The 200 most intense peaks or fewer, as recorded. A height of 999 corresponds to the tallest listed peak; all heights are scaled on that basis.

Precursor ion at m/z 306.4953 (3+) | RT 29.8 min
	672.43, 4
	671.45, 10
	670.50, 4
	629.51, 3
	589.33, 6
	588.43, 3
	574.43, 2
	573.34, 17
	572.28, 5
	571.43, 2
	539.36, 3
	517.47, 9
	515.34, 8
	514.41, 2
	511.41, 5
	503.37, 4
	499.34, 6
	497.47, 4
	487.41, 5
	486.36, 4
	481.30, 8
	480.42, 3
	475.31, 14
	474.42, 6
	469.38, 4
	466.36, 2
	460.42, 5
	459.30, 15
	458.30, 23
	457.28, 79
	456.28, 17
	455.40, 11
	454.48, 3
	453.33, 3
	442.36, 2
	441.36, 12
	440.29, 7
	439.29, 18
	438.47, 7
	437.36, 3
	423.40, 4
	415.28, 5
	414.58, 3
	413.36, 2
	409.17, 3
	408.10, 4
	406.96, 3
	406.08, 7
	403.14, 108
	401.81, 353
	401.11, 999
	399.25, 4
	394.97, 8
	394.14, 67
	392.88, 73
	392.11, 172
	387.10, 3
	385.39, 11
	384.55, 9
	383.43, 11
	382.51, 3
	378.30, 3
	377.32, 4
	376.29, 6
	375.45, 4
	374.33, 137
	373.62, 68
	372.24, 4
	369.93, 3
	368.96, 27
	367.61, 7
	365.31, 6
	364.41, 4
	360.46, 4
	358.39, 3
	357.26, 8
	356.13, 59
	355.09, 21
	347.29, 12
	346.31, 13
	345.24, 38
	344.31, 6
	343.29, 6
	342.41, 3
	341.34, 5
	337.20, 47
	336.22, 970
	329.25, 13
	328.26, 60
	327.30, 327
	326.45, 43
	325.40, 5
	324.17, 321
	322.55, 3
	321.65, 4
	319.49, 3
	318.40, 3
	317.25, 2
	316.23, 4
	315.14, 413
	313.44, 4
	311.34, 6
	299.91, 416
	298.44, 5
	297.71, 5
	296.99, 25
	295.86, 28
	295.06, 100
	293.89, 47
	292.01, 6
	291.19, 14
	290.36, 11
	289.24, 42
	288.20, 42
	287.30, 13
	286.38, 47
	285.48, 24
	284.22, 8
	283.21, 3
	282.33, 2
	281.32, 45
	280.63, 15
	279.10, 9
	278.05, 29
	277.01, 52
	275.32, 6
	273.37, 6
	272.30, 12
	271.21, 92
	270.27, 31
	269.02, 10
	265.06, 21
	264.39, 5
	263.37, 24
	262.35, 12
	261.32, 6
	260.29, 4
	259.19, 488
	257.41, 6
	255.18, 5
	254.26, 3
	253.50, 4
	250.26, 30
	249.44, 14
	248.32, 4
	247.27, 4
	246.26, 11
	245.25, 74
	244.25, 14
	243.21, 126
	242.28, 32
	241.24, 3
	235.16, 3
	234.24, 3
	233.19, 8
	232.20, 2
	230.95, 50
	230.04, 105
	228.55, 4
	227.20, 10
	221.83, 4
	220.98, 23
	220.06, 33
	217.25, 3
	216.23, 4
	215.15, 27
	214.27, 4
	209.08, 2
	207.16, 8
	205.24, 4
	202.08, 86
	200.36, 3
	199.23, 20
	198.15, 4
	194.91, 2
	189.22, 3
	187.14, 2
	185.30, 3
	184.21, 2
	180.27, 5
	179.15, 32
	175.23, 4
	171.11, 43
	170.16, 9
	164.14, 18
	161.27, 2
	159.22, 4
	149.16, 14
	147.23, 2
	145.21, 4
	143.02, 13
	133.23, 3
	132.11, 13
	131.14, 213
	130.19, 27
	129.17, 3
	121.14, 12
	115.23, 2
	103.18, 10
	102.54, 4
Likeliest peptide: EEAEGRVK
Estimated confidence: moderate
Other possibilities: none in contention
Assigned peaks: [(202.08, "y3++"), (295.06, "y5++"), (259.19, "b2"), (230.04, "b4++ or y4++")]

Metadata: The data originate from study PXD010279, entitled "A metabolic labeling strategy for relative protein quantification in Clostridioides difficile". Organism(s): Clostridioides difficile 630. Recorded for this sample: strain: 630Δerm; material: cells; extract: cytosolic protein fraction; medium: brain heart infusion (BHI) complex medium; time: late exponential phase; internal standard: 15N-labelled cells grown on 15N-CDCM. Protein digestion was performed with trypsin. Peptides were fragmented with CID and the spectra were recorded on LTQ Orbitrap Velos. The fragment scans are low resolution (about ±0.5 m/z).